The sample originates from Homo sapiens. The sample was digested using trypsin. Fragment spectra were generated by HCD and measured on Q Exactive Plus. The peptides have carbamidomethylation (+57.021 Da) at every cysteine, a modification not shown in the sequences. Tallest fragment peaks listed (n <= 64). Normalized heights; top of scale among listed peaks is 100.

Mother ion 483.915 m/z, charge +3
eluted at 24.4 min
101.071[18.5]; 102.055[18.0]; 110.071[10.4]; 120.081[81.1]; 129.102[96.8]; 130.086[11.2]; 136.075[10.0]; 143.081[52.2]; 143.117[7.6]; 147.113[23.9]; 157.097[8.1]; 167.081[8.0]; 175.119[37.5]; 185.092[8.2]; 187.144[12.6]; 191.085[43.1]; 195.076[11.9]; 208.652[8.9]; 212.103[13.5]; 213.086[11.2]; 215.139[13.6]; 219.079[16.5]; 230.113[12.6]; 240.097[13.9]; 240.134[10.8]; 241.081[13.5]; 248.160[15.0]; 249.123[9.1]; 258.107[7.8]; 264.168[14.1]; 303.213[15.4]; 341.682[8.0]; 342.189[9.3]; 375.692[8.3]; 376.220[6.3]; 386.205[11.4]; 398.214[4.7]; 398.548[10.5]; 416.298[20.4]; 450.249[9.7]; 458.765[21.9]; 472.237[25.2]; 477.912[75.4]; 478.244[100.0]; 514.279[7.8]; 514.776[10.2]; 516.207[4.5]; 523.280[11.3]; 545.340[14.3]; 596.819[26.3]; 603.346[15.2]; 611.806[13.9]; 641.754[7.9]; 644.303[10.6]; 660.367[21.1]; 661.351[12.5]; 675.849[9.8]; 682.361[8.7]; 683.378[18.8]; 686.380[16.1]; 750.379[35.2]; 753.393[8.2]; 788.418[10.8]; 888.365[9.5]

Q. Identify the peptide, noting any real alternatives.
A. {"QEFEKQDELKR": "confident, 99%"}

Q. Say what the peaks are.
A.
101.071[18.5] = a1; 102.055[18.0] = imm(E); 110.071[10.4] = ?; 120.081[81.1] = imm(F); 129.102[96.8] = ?; 130.086[11.2] = ?; 136.075[10.0] = ?; 143.081[52.2] = ?; 143.117[7.6] = ?; 147.113[23.9] = ?; 157.097[8.1] = ?; 167.081[8.0] = ?; 175.119[37.5] = y1; 185.092[8.2] = ?; 187.144[12.6] = ?; 191.085[43.1] = ?; 195.076[11.9] = ?; 208.652[8.9] = y3(2+); 212.103[13.5] = ?; 213.086[11.2] = ?; 215.139[13.6] = ?; 219.079[16.5] = ?; 230.113[12.6] = a2; 240.097[13.9] = b2-H2O; 240.134[10.8] = ?; 241.081[13.5] = b2-NH3; 248.160[15.0] = ?; 249.123[9.1] = ?; 258.107[7.8] = b2; 264.168[14.1] = y4-H2O(2+); 303.213[15.4] = y2; 341.682[8.0] = ?; 342.189[9.3] = ?; 375.692[8.3] = ?; 376.220[6.3] = ?; 386.205[11.4] = y6-NH3(2+); 398.214[4.7] = y9(3+); 398.548[10.5] = ?; 416.298[20.4] = y3; 450.249[9.7] = y7-NH3(2+); 458.765[21.9] = y7(2+); 472.237[25.2] = ?; 477.912[75.4] = p-H2O(3+); 478.244[100.0] = p-NH3(3+); 514.279[7.8] = y8-H2O(2+); 514.776[10.2] = y8-NH3(2+); 516.207[4.5] = b4-H2O; 523.280[11.3] = y8(2+); 545.340[14.3] = y4; 596.819[26.3] = y9(2+); 603.346[15.2] = ?; 611.806[13.9] = ?; 641.754[7.9] = ?; 644.303[10.6] = b5-H2O; 660.367[21.1] = y5; 661.351[12.5] = ?; 675.849[9.8] = ?; 682.361[8.7] = ?; 683.378[18.8] = ?; 686.380[16.1] = ?; 750.379[35.2] = ?; 753.393[8.2] = ?; 788.418[10.8] = y6; 888.365[9.5] = b7-NH3